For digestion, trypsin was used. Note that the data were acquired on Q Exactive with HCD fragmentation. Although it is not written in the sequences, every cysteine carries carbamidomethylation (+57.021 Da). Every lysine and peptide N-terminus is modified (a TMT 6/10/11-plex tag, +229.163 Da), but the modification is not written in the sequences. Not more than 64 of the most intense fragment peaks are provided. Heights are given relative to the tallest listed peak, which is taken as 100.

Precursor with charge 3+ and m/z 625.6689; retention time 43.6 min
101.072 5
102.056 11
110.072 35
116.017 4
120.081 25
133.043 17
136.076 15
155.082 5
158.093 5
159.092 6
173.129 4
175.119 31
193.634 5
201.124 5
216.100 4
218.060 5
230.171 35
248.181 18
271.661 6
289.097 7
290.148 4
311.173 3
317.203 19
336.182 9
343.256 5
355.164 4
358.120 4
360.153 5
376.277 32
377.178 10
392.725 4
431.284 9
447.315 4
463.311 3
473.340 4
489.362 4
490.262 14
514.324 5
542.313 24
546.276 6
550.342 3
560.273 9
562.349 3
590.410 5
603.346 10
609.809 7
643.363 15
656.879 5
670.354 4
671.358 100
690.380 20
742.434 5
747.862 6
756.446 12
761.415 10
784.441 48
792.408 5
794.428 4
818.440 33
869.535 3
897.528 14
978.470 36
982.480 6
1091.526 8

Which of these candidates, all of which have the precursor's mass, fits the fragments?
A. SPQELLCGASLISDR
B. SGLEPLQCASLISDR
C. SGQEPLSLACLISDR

Chosen: A (SPQELLCGASLISDR). The matched b and y ions number 15 for A, 8 for B and 6 for C.

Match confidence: 99%
Fragment ions: 175.12 is y1; 290.15 is y2; 377.18 is y3; 490.26 is y4; 603.35 is y5; 690.38 is y6; 761.42 is y7; 818.44 is y8; 978.47 is y9; 546.28 is y10(2+); 317.20 is b1; 542.31 is b3; 671.36 is b4; 784.44 is b5; 897.53 is b6; 158.09 is y1-NH3; 360.15 is y3-NH3; 514.32 is a3; 643.36 is a4; 756.45 is a5; 869.54 is a6; 173.13 is int SL-CO; 201.12 is int SL; 216.10 is int GAS; 218.06 is int CG; 289.10 is int CGA; 355.16 is int PQE; 101.07 is Imm-Q; 102.06 is Imm-E; 133.04 is Imm-C(cam); 230.17 is cleaved tag